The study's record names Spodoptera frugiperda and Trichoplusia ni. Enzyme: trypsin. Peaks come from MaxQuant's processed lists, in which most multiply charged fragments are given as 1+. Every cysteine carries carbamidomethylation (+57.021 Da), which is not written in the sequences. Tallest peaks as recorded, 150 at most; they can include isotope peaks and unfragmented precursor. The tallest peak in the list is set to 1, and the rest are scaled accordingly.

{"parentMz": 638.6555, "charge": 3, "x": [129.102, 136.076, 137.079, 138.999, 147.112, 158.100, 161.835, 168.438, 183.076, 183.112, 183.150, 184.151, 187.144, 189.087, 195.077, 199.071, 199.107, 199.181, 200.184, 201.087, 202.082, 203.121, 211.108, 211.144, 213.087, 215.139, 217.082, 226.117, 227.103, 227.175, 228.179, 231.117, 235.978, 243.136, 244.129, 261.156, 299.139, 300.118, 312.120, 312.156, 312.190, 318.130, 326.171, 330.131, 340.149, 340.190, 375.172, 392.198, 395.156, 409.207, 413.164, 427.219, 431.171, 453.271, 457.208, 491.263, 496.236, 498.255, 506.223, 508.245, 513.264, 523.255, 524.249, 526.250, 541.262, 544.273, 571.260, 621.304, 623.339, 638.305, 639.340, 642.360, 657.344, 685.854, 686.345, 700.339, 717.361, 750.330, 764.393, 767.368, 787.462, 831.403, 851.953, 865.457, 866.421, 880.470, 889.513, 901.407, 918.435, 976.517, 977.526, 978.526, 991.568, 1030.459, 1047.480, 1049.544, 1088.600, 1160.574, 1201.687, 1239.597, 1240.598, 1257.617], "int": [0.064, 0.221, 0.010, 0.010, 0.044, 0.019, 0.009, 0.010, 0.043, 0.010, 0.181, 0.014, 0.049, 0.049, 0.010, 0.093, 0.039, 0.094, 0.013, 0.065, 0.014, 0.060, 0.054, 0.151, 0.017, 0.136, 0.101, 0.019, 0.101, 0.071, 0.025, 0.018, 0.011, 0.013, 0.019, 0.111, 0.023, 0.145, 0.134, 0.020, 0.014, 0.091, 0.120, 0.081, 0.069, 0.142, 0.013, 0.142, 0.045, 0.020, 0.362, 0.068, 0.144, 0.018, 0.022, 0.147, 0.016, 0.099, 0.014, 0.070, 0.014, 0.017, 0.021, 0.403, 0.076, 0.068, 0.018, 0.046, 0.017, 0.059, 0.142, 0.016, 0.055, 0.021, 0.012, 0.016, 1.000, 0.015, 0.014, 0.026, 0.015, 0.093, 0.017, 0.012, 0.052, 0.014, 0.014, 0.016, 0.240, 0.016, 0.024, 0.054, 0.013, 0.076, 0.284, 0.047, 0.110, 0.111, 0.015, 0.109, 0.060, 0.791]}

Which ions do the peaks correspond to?
147.112 = y1, 261.156 = y2, 392.198 = y3, 491.263 = y4, 717.361 = y6, 831.403 = y7, 918.435 = y8, 1047.480 = y9, 524.249 = y9^2, 1160.574 = y10, 1257.617 = y11, 685.854 = y12^2, 201.087 = b2, 330.131 = b3, 431.171 = b4, 657.344 = b6, 129.102 = y1-18, 244.129 = y2-17, 375.172 = y3-17, 700.339 = y6-17, 901.407 = y8-17, 1030.459 = y9-17, 1239.597 = y11-18, 183.076 = b2-18, 312.120 = b3-18, 413.164 = b4-18, 526.250 = b5-18, 978.526 = b9-18, 183.150 = internal-IP-28, 187.144 = internal-TL-28, 189.087 = internal-SE-28, 199.071 = internal-SE-18, 199.107 = internal-PE-28, 199.181 = internal-LI-28, 202.082 = internal-SN, 203.121 = internal-VM-28, 211.144 = internal-IP, 215.139 = internal-TL, 217.082 = internal-SE, 227.103 = internal-PE, 227.175 = internal-LI, 231.117 = internal-VM, 243.136 = internal-LE, 300.118 = internal-SET-18, 318.130 = internal-SET, 326.171 = internal-PEV, 340.190 = internal-PLE, 427.219 = internal-PLES, 453.271 = internal-IPLE, 541.262 = internal-PLESN, 184.151 = internal-IP-28+i, 200.184 = internal-LI-28+i, 228.179 = internal-LI+i, 1240.598 = y11-18+i

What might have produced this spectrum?
(+42.01)-ASETLIPLESNPEVMNK
Certainty: 99%

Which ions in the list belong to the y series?
y1, y2, y3, y4, y6, y7, y8, y9, y10, y11 and y12.

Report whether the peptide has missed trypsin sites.
Missed cleavages: none.

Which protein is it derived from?
Ubiquitin carboxyl-terminal hydrolase (LOC113497019, A0A7E5VV85, Trichoplusia ni), residues 2 to 18.

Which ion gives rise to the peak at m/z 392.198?
The peak at m/z 392.198 is y3: the last 3 residues (MNK), charge 1+.